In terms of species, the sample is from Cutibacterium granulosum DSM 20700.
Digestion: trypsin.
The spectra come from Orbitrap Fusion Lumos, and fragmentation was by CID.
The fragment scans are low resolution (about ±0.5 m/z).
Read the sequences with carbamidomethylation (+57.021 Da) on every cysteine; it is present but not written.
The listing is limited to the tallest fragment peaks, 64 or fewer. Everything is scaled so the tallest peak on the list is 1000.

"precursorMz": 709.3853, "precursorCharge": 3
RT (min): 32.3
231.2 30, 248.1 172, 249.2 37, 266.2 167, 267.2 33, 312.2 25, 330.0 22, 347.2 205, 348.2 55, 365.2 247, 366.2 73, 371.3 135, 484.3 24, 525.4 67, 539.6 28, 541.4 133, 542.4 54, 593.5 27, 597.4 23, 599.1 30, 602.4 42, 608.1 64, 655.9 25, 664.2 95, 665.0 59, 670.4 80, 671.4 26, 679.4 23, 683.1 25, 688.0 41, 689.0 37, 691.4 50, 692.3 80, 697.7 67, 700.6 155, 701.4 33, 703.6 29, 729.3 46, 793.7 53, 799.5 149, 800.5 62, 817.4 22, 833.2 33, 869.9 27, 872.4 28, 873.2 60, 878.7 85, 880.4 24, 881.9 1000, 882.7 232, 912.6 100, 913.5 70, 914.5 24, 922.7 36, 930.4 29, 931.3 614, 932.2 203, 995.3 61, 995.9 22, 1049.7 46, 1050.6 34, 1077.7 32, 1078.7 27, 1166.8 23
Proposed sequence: HKVPGTINTEHLEEGLPVR
Estimated confidence: 99%
PTMs: none
Bond coverage: 10 of 18
Observed mass: 2125.134 Da
Fragment matches: 248.1 is b2-H2O, 266.2 is b2, 347.2 is b3-H2O, 365.2 is b3, 366.2 is b3 M+1, 371.3 is y3, 484.3 is y4, 525.4 is y9²⁺, 541.4 is y5, 542.4 is y5 M+1, 602.4 is b6-H2O, 664.2 is b12²⁺ or y18³⁺, 670.4 is y6, 671.4 is y6 M+1, 799.5 is y7, 800.5 is y7 M+1, 833.2 is y15²⁺, 878.7 is b16²⁺, 881.9 is y16²⁺, 912.6 is y8, 913.5 is y8 M+1, 931.3 is y17²⁺, 1049.7 is y9, 1050.6 is y9 M+1, 1077.7 is b10, 1078.7 is b10 M+1